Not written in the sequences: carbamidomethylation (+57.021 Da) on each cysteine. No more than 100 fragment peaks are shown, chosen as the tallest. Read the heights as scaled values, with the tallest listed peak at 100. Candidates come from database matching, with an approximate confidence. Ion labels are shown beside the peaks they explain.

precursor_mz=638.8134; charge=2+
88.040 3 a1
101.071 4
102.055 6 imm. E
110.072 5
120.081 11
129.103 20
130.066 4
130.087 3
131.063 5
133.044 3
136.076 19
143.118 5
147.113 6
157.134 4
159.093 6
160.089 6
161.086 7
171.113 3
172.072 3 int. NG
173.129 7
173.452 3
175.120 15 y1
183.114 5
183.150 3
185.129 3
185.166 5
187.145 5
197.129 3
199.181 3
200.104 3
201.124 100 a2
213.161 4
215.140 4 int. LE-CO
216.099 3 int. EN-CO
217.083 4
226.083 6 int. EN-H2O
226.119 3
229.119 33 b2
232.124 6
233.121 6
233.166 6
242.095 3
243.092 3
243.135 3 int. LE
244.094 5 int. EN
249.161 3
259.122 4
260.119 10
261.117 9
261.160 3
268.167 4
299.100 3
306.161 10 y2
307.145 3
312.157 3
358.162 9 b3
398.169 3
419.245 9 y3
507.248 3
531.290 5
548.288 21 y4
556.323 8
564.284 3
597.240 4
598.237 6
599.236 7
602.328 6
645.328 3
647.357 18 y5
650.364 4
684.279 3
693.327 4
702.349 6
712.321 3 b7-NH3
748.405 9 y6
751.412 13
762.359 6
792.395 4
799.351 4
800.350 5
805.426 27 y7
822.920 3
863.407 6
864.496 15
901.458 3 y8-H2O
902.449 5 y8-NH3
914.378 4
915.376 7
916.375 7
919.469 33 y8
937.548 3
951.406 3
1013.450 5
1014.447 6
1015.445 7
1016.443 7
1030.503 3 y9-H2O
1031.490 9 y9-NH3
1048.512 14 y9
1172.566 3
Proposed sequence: DLENGTVEIMR, 0.99
PTMs: none | Elemental formula: C52H89N15O20S | Calculated monoisotopic mass: 1275.6129 Da | Mass error: -0.5 ppm | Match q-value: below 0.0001 | Neutral mass: 1275.612 Da

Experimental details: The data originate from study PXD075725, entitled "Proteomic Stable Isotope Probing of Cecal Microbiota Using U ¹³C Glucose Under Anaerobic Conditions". Proteomic stable isotope probing was used to identify active members of mouse cecal microbiota that assimilate carbon from glucose. Cecal microbiota were incubated anaerobically in deoxygenated M9 medium with 100% U-13C glucose, and proteins were analysed by metaproteomics to measure 13C incorporation. Sample conditions: organism: mouse cecal microbiota; treatment: 100% U-13C glucose labelling; medium: deoxygenated M9 medium with 0.3 g/L sodium thioglycolate; setting: anaerobic incubation. Digested with trypsin. Run on Orbitrap Fusion Lumos, fragmented with HCD.